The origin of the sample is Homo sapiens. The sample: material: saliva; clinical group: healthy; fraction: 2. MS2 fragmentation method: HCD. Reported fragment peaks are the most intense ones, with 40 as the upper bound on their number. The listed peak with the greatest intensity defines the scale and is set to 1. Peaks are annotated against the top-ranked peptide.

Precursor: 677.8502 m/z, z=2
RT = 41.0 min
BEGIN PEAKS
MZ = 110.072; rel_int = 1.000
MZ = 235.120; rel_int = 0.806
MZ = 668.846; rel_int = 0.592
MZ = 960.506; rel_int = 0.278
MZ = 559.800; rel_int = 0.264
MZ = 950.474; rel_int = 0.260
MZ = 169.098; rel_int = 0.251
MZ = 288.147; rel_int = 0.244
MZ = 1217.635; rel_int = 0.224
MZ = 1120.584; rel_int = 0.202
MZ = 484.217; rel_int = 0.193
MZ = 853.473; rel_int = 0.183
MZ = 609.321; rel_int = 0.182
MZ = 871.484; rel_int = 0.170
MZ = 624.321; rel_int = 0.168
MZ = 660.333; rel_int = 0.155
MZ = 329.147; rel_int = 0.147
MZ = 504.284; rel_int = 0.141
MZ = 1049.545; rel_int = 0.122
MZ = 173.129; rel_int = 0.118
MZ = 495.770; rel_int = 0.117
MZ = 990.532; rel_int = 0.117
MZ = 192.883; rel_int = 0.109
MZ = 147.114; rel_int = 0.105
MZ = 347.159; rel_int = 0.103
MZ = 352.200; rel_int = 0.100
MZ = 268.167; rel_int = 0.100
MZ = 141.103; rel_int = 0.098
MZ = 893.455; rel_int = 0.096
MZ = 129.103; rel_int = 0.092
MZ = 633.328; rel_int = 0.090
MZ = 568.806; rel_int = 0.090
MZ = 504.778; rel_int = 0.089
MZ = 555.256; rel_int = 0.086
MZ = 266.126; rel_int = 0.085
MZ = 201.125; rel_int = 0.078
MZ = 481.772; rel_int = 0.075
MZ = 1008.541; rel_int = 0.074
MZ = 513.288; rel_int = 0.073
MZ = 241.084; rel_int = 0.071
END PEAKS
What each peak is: 347.159 [y3+], 484.217 [y4+], 555.256 [y5+], 893.455 [y8+], 950.474 [y9+], 1049.545 [y10+], 1120.584 [y11+], 1217.635 [y12+], 609.321 [y12++], 235.120 [b2+], 871.484 [b9+], 1008.541 [b10+], 504.778 [b10++], 568.806 [b11++], 633.328 [b12++], 329.147 [y3-H2O+], 288.147 [b3-H2O+], 853.473 [b9-H2O+], 990.532 [b10-H2O+], 495.770 [b10-H2O++], 559.800 [b11-H2O++], 624.321 [b12-H2O++], 668.846 [precursor-H2O++], 141.103 [internal-PA-CO], 169.098 [internal-PA], 266.126 [internal-HQ], 268.167 [internal-PAV], 110.072 [immonium H]
Putative peptide: HPAVGPIQAHQEA
Match confidence: 99%
Modifications: none
Elemental formula: C59H91N19O18
Calculated monoisotopic mass: 1353.6789 Da
Precursor error: +5.1 ppm
Matched intensity: 82%
Observed mass: 1353.686 Da